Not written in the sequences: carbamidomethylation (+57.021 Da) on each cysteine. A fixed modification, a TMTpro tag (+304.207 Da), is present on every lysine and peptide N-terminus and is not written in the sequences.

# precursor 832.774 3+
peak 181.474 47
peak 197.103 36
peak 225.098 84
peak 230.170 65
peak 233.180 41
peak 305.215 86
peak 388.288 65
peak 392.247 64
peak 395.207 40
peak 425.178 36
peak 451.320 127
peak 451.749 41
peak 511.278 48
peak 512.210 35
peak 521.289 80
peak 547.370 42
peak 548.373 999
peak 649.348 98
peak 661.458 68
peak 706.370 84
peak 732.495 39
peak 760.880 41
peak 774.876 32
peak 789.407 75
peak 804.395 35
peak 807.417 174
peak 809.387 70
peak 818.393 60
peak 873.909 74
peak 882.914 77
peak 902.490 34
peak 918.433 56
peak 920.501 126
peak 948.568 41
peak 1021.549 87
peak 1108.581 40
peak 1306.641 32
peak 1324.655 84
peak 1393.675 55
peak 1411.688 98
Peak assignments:
  548.37 y2
  807.42 b5
  451.32 y1
  920.50 b6
  1411.69 b11
  649.35 b3
  1021.55 b7
  305.22 intact tag
  706.37 b4
  1324.66 b10
  225.10 internal SH
  521.29 b2
  882.91 b14++
  789.41 b5-H2O
  873.91 b14-H2O++
  809.39 b13-H2O++
  661.46 y3
  392.25 b1
  818.39 b13++
  918.43 b15++
  1393.68 b11-H2O
  948.57 y6
  1108.58 b8
  732.50 y4
  425.18 internal HSEA
  197.10 internal SH-CO
  902.49 b6-H2O
  1306.64 b10-H2O
  774.88 b12++
Top candidate: SEQGTLTSSESHSEAIPK
Reliability: 0.99
Modifications: only the fixed ones | Chemical formula: C93[13C]14H176N24[15N]4O39 | Calculated monoisotopic mass: 2495.3001 Da | Share of listed intensity explained: 86% | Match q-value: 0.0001 | Protein: Disks large-associated protein 4 (Dlgap4, B1AZP2) | Position in protein: 644-661 | Measured neutral mass: 2495.300 Da

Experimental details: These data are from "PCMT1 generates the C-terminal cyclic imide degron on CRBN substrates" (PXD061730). The study covers Homo sapiens and Mus musculus. Urea lysis, reduction and alkylation, methanol-chloroform precipitation, Lys-C/trypsin digestion, TMTpro 16-plex labelling, high-pH reverse-phase fractionation into 20 pooled fractions, LC-MS/MS on an Orbitrap Eclipse. Experimental condition: run type: fraction series; material: hippocampus; tmt channels: wild type and Crbn knockout mice (4 each); fraction: 14. The protein sample was treated with trypsin for digestion. Instrument: Orbitrap Eclipse (fragmentation by HCD).